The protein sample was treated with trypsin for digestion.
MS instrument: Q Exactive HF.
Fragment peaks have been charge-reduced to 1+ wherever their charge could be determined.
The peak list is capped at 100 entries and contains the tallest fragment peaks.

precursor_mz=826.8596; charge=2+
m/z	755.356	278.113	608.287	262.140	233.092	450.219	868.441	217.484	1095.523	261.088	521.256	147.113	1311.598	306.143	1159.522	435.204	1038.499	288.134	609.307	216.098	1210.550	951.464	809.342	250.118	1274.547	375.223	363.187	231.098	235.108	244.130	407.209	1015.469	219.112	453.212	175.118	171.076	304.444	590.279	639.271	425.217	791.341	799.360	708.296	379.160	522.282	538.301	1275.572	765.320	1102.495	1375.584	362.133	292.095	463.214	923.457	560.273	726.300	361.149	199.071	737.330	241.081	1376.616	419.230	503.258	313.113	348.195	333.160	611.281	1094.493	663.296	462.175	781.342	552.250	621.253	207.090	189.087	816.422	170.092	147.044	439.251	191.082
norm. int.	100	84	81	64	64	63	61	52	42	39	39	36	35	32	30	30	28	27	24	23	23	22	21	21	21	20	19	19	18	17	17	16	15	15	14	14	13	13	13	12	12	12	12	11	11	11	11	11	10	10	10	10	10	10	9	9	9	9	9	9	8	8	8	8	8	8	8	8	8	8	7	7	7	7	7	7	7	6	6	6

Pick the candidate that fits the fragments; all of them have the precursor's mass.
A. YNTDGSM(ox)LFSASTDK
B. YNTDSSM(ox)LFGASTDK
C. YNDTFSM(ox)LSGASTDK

A, namely YNTDGSM(ox)LFSASTDK.

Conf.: 99%
Peaks accounted for: 147.113 y1, 171.076 ST-H2O internal, 189.087 ST internal, 216.098 NT internal, 235.108 FS internal, 244.130 y2-H2O, 250.118 a2, 261.088 b2-NH3, 262.140 y2, 278.113 b2, 288.134 FSA-H2O internal, 292.095 GSM(ox) internal, 306.143 FSA internal, 361.149 b3-H2O, 362.133 b3-NH3, 363.187 y3, 379.160 b3, 419.230 LFSA internal, 450.219 y4, 521.256 y5, 590.279 y6-H2O, 608.287 y6, 755.356 y7, 868.441 y8, 1015.469 y9, 1095.523 y11-CH4SO, 1159.522 y11, 1210.550 y12-CH4SO, 1274.547 y12, 1311.598 y13-CH4SO